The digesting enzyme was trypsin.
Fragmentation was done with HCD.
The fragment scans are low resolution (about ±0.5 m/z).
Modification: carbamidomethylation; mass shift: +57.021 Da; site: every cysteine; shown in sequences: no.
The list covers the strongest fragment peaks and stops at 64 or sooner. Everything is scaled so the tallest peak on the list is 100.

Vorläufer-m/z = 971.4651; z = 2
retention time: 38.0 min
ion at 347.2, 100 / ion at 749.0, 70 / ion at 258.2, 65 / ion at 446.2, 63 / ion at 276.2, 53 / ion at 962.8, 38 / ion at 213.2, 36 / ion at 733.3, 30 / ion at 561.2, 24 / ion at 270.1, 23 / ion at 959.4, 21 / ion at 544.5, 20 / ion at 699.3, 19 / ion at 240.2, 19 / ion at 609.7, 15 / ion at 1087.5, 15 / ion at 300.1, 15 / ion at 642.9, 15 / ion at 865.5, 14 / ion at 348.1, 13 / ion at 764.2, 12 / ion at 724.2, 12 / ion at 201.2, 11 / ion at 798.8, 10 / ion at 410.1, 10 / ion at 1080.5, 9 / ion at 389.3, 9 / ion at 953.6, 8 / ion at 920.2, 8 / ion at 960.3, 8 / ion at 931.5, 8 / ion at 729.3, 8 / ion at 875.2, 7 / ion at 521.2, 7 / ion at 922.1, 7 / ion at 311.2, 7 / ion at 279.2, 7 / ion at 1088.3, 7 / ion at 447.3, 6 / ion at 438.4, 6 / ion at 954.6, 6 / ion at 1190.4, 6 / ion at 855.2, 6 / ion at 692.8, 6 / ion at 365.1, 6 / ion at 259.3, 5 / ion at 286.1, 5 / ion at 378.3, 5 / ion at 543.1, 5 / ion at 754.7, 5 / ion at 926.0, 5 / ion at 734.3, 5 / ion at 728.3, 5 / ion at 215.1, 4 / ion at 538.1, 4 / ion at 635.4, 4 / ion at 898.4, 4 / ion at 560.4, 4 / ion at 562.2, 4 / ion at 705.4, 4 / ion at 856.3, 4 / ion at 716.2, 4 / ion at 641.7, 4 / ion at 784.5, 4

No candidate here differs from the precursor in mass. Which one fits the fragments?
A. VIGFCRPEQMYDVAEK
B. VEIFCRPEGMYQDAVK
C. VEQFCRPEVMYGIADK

Choice A, VIGFCRPEQMYDVAEK. The number of matched b and y ions is 18 for A, 6 for B and 5 for C.

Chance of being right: 99%
Identified fragments:
* 213.2 = b2
* 270.1 = b3
* 276.2 = y2
* 347.2 = y3
* 389.3 = a4
* 446.2 = y4
* 447.3 = y4 iso1
* 544.5 = b9^2+
* 561.2 = y5
* 562.2 = y5 iso1
* 609.7 = b10^2+
* 705.4 = a6
* 716.2 = b6-NH3
* 724.2 = y6
* 733.3 = b6
* 734.3 = b6 iso1
* 749.0 = b12^2+
* 865.5 = y14^2+
* 922.1 = y15^2+
* 931.5 = a8
* 959.4 = b8
* 960.3 = b8 iso1
* 962.8 = parent-H2O^2+
* 1087.5 = b9